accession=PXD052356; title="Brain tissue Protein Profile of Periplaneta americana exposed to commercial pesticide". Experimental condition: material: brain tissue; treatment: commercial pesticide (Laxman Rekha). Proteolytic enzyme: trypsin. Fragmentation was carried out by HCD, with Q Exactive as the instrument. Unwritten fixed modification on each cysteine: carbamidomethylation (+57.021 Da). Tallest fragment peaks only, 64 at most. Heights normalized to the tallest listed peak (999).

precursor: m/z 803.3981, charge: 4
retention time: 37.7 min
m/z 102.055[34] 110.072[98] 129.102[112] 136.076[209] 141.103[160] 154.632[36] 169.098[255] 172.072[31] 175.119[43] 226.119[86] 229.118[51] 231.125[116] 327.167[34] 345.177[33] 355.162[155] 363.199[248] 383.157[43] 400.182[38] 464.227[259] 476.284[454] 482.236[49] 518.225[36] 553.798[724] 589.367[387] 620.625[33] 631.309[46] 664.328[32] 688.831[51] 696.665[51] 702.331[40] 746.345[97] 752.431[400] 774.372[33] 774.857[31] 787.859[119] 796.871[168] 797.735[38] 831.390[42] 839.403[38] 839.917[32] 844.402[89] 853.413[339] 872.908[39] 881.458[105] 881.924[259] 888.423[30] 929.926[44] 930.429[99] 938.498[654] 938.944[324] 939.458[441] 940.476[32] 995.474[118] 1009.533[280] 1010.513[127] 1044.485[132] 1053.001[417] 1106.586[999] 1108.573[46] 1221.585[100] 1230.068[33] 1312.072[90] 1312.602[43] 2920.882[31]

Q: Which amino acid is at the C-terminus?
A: Arginine, symbol R.

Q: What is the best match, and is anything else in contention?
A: TDKHPPKDWGDVDTLGNLDPAGEYIISTR (99%)

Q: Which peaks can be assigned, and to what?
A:
- imm E, 102.055
- imm H, 110.072
- imm Y, 136.076
- int(PA-CO), 141.103
- int(PA), 169.098
- int(GN), 172.072
- y1, 175.119
- b6 3+, 226.119
- int(LD), 229.118
- b3-H2O, 327.167
- b3, 345.177
- int(PAGE), 355.162
- y3, 363.199
- int(GNLD), 400.182
- b4-H2O, 464.227
- y4, 476.284
- b4, 482.236
- int(PAGEY), 518.225
- y10 2+, 553.798
- y5, 589.367
- int(PAGEYI), 631.309
- b12 2+, 688.831
- b19 3+, 702.331
- b13 2+, 746.345
- y6, 752.431
- b14-H2O 2+, 787.859
- b14 2+, 796.871
- b15-H2O 2+, 844.402
- b15 2+, 853.413
- b16 2+, 881.924
- b17-NH3 2+, 930.429
- y8, 938.498
- b17 2+, 938.944
- y9, 1009.533
- b19-NH3 2+, 1044.485
- b19 2+, 1053.001
- y10, 1106.586
- b23 2+, 1230.068

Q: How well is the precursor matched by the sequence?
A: Theoretical m/z 803.3980; mass error +0.1 ppm.

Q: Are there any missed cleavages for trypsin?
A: Yes: after K3 and K7 (2 in all).